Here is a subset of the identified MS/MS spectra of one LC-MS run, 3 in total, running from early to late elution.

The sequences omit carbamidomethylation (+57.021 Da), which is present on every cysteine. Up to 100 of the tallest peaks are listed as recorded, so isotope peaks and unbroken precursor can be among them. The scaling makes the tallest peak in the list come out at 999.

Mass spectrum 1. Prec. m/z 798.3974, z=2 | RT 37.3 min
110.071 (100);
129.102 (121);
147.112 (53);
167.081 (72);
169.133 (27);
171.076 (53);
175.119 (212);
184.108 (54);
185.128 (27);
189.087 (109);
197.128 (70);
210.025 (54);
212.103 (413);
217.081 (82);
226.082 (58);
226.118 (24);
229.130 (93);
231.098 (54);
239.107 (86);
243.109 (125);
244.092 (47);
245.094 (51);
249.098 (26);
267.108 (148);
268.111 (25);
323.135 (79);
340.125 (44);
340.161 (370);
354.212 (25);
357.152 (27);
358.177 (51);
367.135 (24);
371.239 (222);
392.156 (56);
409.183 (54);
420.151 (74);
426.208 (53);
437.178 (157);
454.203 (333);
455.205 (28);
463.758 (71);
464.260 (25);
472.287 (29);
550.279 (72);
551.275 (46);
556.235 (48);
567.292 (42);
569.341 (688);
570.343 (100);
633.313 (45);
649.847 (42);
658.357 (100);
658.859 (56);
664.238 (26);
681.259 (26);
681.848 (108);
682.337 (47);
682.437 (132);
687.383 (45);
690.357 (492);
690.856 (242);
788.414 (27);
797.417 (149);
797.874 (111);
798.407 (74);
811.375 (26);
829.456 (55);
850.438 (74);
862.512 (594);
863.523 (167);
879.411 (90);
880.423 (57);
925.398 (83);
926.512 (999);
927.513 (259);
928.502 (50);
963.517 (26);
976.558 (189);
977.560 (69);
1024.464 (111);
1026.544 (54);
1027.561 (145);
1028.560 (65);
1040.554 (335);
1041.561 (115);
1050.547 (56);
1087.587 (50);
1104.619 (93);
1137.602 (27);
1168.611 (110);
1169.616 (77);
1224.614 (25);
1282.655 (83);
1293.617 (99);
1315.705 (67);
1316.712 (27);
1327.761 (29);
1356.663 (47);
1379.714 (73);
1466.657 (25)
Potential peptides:
1) SEPNQNPM(+15.99)LPTPVR	0.99
Modifications: oxidation on M8
Share of listed intensity explained: 66%
Bond coverage: 10 of 13
Peak labels: 175.119 [y1 +R] | 371.239 [y3 +PV] | 472.287 [y4 +T] | 569.341 [y5 +P] | 829.456 [y7 +M(+15.99)L] | 926.512 [y8 +P] | 463.758 [y8^2+] | 1040.554 [y9 +N] | 1168.611 [y10 +Q] | 1282.655 [y11 +N] | 1379.714 [y12 +P] | 690.357 [y12^2+] | 217.081 [b2 +SE] | 556.235 [b5 +PNQ] | 354.212 [y3-17] | 862.512 [y8-64] | 976.558 [y9-64] | 1104.619 [y10-64] | 633.313 [y11-17^2+] | 1315.705 [y12-64] | 658.357 [y12-64^2+] | 681.848 [y12-17^2+] | 189.087 [a2] | 169.133 [int. PV-28] | 184.108 [int. PN-28] | 197.128 [int. PV] | 212.103 [int. PN] | 243.109 [int. NQ] | 245.094 [int. PM(+15.99)] | 340.161 [int. PNQ] | 357.152 [int. NQN] | 358.177 [int. PM(+15.99)L] | 454.203 [int. PNQN] | 455.205 [int. PNQN 13C] | 464.260 [y8^2+ 13C] | 570.343 [y5 13C] | 658.859 [y12-64^2+ 13C] | 690.856 [y12^2+ 13C] | 927.513 [y8 13C] | 977.560 [y9-64 13C] | 1041.561 [y9 13C] | 1169.616 [y10 13C] | 1316.712 [y12-64 13C]

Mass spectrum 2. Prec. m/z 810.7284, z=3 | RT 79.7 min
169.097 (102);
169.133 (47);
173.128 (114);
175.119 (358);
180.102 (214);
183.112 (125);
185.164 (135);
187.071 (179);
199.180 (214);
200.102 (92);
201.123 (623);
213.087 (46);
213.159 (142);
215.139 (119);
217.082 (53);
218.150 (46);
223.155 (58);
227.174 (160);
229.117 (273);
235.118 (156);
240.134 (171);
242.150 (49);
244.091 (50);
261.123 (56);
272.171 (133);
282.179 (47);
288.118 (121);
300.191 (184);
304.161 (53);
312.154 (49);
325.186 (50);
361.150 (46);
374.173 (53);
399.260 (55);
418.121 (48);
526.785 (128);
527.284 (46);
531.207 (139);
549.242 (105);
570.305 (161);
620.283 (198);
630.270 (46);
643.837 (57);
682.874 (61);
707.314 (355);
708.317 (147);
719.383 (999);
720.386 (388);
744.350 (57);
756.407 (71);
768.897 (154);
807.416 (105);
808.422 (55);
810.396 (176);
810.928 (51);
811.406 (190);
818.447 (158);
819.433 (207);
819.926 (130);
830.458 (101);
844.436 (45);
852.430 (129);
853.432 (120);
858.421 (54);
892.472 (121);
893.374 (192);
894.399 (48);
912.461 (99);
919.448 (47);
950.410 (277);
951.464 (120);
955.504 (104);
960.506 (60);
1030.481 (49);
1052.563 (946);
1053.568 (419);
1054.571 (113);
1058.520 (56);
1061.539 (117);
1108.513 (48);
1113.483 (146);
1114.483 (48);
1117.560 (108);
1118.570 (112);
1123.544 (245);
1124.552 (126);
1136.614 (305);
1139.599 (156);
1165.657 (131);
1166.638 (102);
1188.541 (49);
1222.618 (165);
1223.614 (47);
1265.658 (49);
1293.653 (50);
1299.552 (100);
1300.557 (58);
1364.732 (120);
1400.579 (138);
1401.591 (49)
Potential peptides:
1) EVYGGTWTGDAQLPHVPGNLYR	0.90
Modifications: none
Share of listed intensity explained: 37%
Bond coverage: 10 of 21
Peak labels: 175.119 [y1 +R] | 719.383 [y6] | 818.447 [y7 +V] | 955.504 [y8 +H] | 1052.563 [y9 +P] | 526.785 [y9^2+] | 1165.657 [y10 +L] | 1364.732 [y12 +AQ] | 682.874 [y12^2+] | 768.897 [y14^2+ +GD] | 912.461 [y16^2+ +WT] | 229.117 [b2 +EV] | 894.399 [b8] | 374.173 [b3-18] | 201.123 [a2] | 244.091 [int. GDA] | 527.284 [y9^2+ 13C] | 720.386 [y6 13C] | 1053.568 [y9 13C] | 1054.571 [y9 13C2]

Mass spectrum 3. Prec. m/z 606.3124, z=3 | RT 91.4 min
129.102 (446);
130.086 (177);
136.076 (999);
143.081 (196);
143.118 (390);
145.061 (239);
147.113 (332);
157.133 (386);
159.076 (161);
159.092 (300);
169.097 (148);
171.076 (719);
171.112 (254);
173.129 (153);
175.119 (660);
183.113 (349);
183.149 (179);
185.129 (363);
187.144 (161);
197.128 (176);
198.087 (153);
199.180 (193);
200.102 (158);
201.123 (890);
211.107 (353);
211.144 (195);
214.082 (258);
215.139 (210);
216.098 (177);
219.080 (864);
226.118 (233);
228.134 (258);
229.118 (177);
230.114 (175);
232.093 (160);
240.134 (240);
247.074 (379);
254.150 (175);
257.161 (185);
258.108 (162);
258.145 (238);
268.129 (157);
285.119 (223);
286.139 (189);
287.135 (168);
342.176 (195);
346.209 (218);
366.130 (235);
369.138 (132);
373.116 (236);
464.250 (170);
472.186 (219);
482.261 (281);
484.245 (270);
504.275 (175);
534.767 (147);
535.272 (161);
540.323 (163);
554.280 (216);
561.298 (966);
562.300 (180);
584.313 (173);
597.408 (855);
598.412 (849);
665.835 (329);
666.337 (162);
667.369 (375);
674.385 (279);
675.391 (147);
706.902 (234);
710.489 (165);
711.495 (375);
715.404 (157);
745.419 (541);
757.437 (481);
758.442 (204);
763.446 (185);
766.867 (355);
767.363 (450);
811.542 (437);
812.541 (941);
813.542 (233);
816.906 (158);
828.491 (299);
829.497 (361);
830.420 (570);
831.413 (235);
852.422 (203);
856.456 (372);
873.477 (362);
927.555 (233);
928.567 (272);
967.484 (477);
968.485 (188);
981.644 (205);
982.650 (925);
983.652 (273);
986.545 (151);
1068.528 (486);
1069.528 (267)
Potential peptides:
1) DMGSVLNNIQALGSAAQK	0.99
Modifications: none
Share of listed intensity explained: 20%
Bond coverage: 8 of 17
Peak labels: 147.113 [y1 +K] | 346.209 [y3 +AQ] | 504.275 [y5 +SA] | 561.298 [y6 +G] | 674.385 [y7 +L] | 745.419 [y8 +A] | 873.477 [y9 +Q] | 247.074 [b2 +DM] | 129.102 [y1-18] | 130.086 [y1-17] | 257.161 [y2-18] | 258.145 [y2-17] | 856.456 [y9-17] | 373.116 [b4-18] | 472.186 [b5-18] | 219.080 [a2] | 562.300 [y6 13C] | 675.391 [y7 13C]

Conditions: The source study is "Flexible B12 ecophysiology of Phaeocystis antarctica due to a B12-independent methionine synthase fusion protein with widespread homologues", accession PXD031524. organism=Phaeocystis antarctica. Tryptic digests of culture proteins; trap and C18 reverse-phase nano-LC (140 min gradient) on a Q Exactive Orbitrap, data-dependent top-10 MS2, label-free. Proteins were subjected to digestion with trypsin. The experiment used Q Exactive as its mass spectrometer.